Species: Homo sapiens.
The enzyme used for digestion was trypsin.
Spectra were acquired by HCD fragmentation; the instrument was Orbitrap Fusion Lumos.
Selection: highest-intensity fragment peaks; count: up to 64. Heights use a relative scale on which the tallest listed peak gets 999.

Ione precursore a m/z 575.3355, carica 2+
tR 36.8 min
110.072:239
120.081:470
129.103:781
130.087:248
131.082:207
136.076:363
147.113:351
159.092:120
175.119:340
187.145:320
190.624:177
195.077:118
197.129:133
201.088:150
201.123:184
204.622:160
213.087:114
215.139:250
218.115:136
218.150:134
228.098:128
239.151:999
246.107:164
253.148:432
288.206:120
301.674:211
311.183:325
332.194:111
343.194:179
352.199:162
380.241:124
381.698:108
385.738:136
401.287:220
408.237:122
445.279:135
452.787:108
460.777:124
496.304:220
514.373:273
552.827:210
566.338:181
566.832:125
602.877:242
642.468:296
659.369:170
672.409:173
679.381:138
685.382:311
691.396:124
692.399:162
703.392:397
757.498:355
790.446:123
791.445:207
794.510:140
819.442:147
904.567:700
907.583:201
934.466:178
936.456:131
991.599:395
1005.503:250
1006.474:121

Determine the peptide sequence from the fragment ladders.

From precursor m/z 575.3355 and charge 2+, the neutral mass comes to 1148.656 Da.

y ions read from the C-terminal end; the starting point is water plus a proton (19.018):
y1 175.119: +156.101 = R
y2 288.206: +113.087 = L/I
y3 401.287: +113.081 = L/I
y4 514.373: +113.086 = L/I
y5 642.468: +128.095 = K
y6 757.498: +115.030 = D
y7 904.567: +147.069 = F
y8 991.599: +87.032 = S
From the last y ion to the whole peptide (MH+): 158.06 = T with the terminal +57.02

The sequence assigned to this spectrum is [Carbamidomethyl]-TSFDKILLR, and its computed mass is 1148.655 Da. The mass differences alone cannot distinguish L from I.

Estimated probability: 0.85
Peak assignments:
175.119 → y1
288.206 → y2
401.287 → y3
514.373 → y4
642.468 → y5
757.498 → y6
904.567 → y7
452.787 → y7²⁺
991.599 → y8
496.304 → y8²⁺
246.107 → b2
228.098 → b2-H2O
131.082 → a1
218.115 → a2
566.338 → p-H2O²⁺
566.832 → p-NH3²⁺
120.081 → Imm-F